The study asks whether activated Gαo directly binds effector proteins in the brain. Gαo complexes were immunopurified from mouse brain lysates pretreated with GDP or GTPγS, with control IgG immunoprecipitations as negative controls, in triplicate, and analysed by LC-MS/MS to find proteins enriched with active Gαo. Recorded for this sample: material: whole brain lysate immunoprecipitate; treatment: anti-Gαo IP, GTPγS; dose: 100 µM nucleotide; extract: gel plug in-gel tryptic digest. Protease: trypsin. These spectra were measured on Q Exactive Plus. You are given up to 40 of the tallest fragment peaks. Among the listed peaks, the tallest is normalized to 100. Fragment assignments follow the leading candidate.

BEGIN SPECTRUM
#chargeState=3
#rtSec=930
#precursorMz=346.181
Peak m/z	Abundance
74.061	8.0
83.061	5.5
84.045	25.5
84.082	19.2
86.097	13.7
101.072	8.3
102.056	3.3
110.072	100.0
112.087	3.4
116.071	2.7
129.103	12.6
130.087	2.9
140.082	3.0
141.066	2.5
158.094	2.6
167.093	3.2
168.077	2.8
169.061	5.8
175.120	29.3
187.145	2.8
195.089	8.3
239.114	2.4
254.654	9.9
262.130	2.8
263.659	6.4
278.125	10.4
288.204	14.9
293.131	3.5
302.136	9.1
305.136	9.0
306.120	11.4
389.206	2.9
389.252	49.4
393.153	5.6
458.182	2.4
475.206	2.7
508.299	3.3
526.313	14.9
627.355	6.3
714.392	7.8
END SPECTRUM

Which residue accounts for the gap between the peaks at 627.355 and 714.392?
Difference 87.037, in line with serine (S) (residue mass 87.032).

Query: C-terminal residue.
Arginine, symbol R.

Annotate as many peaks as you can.
74.061: T immonium
84.045: Q-NH3 immonium
86.097: L/I immonium
101.072: a1
110.072: H immonium
112.087: R-NH3 immonium
158.094: a2
167.093: int(GH-CO)
168.077: b2-H2O
169.061: b2-NH3
175.120: y1
195.089: int(GH)
239.114: int(TH)
254.654: y4-H2O^2
263.659: y4^2
288.204: y2
305.136: b3-H2O
306.120: b3-NH3
389.252: y3
393.153: b4-NH3
508.299: y4-H2O
526.313: y4
627.355: y5
714.392: y6

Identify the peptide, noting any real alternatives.
- QGHSTHTLR | 99%

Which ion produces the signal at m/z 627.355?
The signal at m/z 627.355 is annotated y5: the last 5 residues (THTLR), charge 1+.

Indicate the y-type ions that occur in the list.
y1, y2, y3, y4, y5 and y6.

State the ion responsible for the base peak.
The peak at m/z 110.072 belongs to H immonium, i.e. the immonium ion of histidine.